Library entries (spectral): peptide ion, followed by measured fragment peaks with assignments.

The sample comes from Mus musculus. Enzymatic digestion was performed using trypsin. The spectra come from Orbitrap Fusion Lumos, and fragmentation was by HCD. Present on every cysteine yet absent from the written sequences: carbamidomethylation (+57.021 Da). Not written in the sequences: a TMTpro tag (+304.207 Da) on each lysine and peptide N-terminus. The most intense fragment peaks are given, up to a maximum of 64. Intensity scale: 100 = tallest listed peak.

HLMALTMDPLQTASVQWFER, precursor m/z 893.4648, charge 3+
101.071  5 "Q immonium"
104.053  7 "M immonium"
110.071  6 "H immonium"
120.081  8 "F immonium"
136.076  12
175.119  21 "y1"
178.258  11
183.149  28 "int(PL-CO)"
185.092  5 "int(DP-CO)"
211.144  15 "int(PL)"
213.087  7 "int(DP)"
221.641  6 "b1++"
228.171  5
230.171  12
278.183  41 "b2++"
304.162  6 "y2"
305.215  10 "whole tag"
323.225  6
329.706  9
339.203  15 "int(PLQ)"
343.703  54 "b3++"
348.123  10 "int(TMD)"
348.257  29
378.721  5
379.222  100 "b4++"
414.279  9 "a1"
421.766  7
435.764  17 "b5++"
442.274  59 "b1"
446.235  5
451.230  10 "y3"
451.321  10
477.282  53 "b6-H2O++"
486.288  12 "b6++"
527.363  7 "a2"
555.358  49 "b2"
600.317  13 "b8-H2O++"
609.322  35 "b8++"
637.310  14 "y4"
657.848  6 "b9++"
658.406  5 "a3"
686.399  35 "b3"
733.883  6
744.405  18
748.344  5 "y5-NH3"
757.436  41 "b4"
765.369  21 "y5"
842.528  5 "a5"
864.438  13 "y6"
870.521  22 "b5"
951.469  38 "y7"
953.559  11 "b6-H2O"
971.569  9 "b6"
1022.507  35 "y8"
1084.599  5 "b7-H2O"
1123.554  52 "y9"
1217.637  37 "b8"
1233.604  5 "y10-H2O"
1234.589  14 "y10-NH3"
1251.614  31 "y10"
1364.696  8 "y11"
1444.731  5 "y12-NH3"
1461.750  35 "y12"
1576.784  5 "y13"
Confidence: high, 99%

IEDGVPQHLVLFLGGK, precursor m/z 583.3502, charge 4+
110.071  15 "H immonium"
115.050  3 "int(GG)"
120.081  40 "F immonium"
124.087  3
136.076  10
159.092  9
175.119  9
178.261  9
194.648  5
220.645  4
226.119  5 "int(PQ)"
226.164  12 "y1++"
230.171  6
233.165  5
254.675  12 "y2++"
278.114  4
283.186  3 "y3++"
288.204  5
305.215  15 "whole tag"
317.190  3
323.226  4
335.183  4
346.155  3
350.220  3 "int(HLV)"
363.178  6 "int(PQH)"
388.288  3
403.177  4
418.299  6 "b1"
440.284  3
451.321  24 "y1"
468.279  10
476.262  6 "int(PQHL)"
479.770  4
508.281  9
508.342  35 "y2"
547.342  4 "b2"
564.363  5
564.823  7
565.263  3
565.364  100 "y3"
566.240  12
575.332  8 "int(PQHLV)"
576.822  14
590.819  56 "b8++"
621.365  3
633.364  8
647.361  66 "b9++"
661.367  3
662.370  12 "b3"
678.450  10 "y4"
682.898  5
688.420  8 "int(PQHLVL)"
692.372  6
696.896  82 "b10++"
719.391  21 "b4"
739.439  4
753.438  49 "b11++"
760.901  5
790.464  6 "a5"
812.975  4
818.460  40 "b5"
826.973  6 "b12++"
853.939  5
1043.572  18 "b7"
Confidence: high, 99%

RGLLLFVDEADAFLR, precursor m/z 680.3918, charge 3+
104.107  8
110.071  17
120.081  61 "F immonium"
136.076  23
158.964  7
175.119  50 "y1"
178.259  33
184.073  8
210.025  19
230.171  15
271.177  14 "y2-NH3"
305.214  15 "whole tag"
323.225  23
358.758  15
372.756  15 "b4++"
388.288  9
406.263  12
415.301  21
418.297  11
429.299  32 "b5++"
451.320  23
488.836  21
502.833  47 "b6++"
506.309  100 "y4"
519.345  10
548.371  15
552.367  11 "b7++"
609.881  47 "b8++"
614.394  24 "b3-NH3"
621.334  18 "y5"
633.390  43
674.401  23 "b9++"
674.725  12
692.372  29 "y6"
710.424  9
716.508  9 "a4"
727.477  24 "b4-NH3"
742.477  9
744.507  7 "b4"
746.473  26
767.434  54 "b11++"
802.951  13 "b12++"
803.459  20 "b12++ 13C"
821.415  50 "y7"
829.595  9 "a5"
840.563  13 "b5-NH3"
847.520  12
857.589  17 "b5"
876.982  8
933.012  8
934.018  11
936.443  53 "y8"
940.016  11
940.518  48
942.526  71
956.019  8
956.518  14
976.667  8 "a6"
1004.666  16 "b6"
1035.511  29 "y9"
1062.630  9
1182.579  22 "y10"
1183.581  26 "y10 13C"
1295.667  10 "y11"
Confidence: high, 99%

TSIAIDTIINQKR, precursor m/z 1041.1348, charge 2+
115.736  9
149.124  9
149.133  20
149.142  30
149.153  37
149.162  22
149.171  8
175.119  26 "y1"
178.260  43
230.170  55
305.215  31 "whole tag"
323.226  10
362.236  15
378.267  15 "a1"
388.288  10
406.262  52 "b1"
465.300  9 "a2"
475.284  21 "b2-H2O"
493.294  59 "b2"
578.385  32 "a3"
588.872  12 "y7++"
589.375  14 "y7++ 13C"
590.393  8 "y2-NH3"
606.379  49 "b3"
607.427  8
677.415  56 "b4"
789.489  8
790.500  16 "b5"
832.498  20 "y4-NH3"
849.520  23 "y4"
905.526  30 "b6"
946.582  9
962.611  20 "y5"
963.601  11
1006.578  12 "b7"
1011.613  10
1019.621  20
1023.629  10
1032.629  16 "prec-NH3++"
1033.119  40
1075.699  9 "y6"
1120.658  9
1160.712  14
1176.738  78 "y7"
1177.740  100 "y7 13C"
1232.743  8 "b9"
1274.737  9 "y8-NH3"
1291.763  31 "y8"
1292.767  35 "y8 13C"
1404.855  8 "y9"
1405.858  21
1475.879  28 "y10"
1476.887  48 "y10 13C"
1589.973  10
1676.016  13 "y12"
1677.011  31
1853.093  17
1906.120  13
1909.120  13
1910.119  20
1922.139  40
1924.136  86
1926.139  55
1927.145  82
Confidence: high, 99%

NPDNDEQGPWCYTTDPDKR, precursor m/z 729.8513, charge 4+
101.071  3 "Q immonium"
102.055  4 "E immonium"
125.071  3
155.082  5 "int(GP)"
159.092  6 "W immonium"
175.119  9 "y1"
178.258  10
213.087  5 "int(PD)"
230.171  7
240.098  3
245.077  4 "int(DE)"
246.067  28
256.145  8 "int(PW-CO)"
264.987  18
284.140  8 "int(PW)"
296.107  3
304.214  39 "y2++"
327.131  4 "int(PDN)"
341.161  5 "int(GPW)"
374.236  3
391.263  6 "a1"
407.118  4
410.254  46 "y4++"
418.254  4
419.258  100 "b1"
421.702  4
424.148  3
424.198  4
425.130  8
430.708  5
442.158  10 "int(PDND)"
444.170  5 "int(PWC)"
451.325  4
452.194  3
518.292  4 "y6++"
526.178  3
554.173  3
568.816  12 "y7++"
581.622  3 "y11+++"
587.769  6
607.422  20 "y2"
631.338  24 "b3"
650.348  20 "y8++"
662.375  6
663.381  7
679.952  8
720.865  7
745.381  13 "b4"
802.478  3 "y4-NH3"
819.502  27 "y4"
823.404  12 "y10++"
842.397  3 "b5-H2O"
843.381  4 "b5-NH3"
860.408  22 "b5"
871.929  19 "y11++"
900.440  28 "y12++"
924.358  5
955.961  5 "y13-NH3++"
964.467  4 "y13++"
989.451  16 "b6"
1035.579  3 "y6"
1117.510  8 "b7"
1174.532  7 "b8"
1299.707  4
Confidence: high, 99%